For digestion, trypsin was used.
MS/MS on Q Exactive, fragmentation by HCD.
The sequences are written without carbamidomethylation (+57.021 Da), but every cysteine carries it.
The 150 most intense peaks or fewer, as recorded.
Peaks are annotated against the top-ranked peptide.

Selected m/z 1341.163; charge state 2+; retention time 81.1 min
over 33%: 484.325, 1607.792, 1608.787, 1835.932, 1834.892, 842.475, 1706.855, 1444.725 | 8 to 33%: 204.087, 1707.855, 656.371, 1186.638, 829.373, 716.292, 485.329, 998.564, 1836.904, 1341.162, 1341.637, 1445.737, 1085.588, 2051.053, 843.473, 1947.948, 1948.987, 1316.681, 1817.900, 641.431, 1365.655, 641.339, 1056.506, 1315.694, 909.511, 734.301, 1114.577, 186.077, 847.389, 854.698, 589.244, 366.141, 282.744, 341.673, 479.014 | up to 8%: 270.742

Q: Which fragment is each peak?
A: 484.325 [y4] | 656.371 [y6] | 842.475 [y8] | 998.564 [y10] | 1085.588 [y11] | 1186.638 [y12] | 1315.694 [y13] | 1444.725 [y14] | 1607.792 [y15] | 1706.855 [y16] | 1834.892 [y17] | 734.301 [b7] | 847.389 [b8] | 1817.900 [y17-NH3] | 716.292 [b7-H2O] | 829.373 [b8-H2O] | 1056.506 [b10-H2O] | 485.329 [y4 13C] | 843.473 [y8 13C] | 1445.737 [y14 13C] | 1608.787 [y15 13C] | 1707.855 [y16 13C]

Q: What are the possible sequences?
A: LEGDM(ox)ATIQVYEETSGVSVGDPVLR (0.99)

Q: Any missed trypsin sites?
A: Count: 0.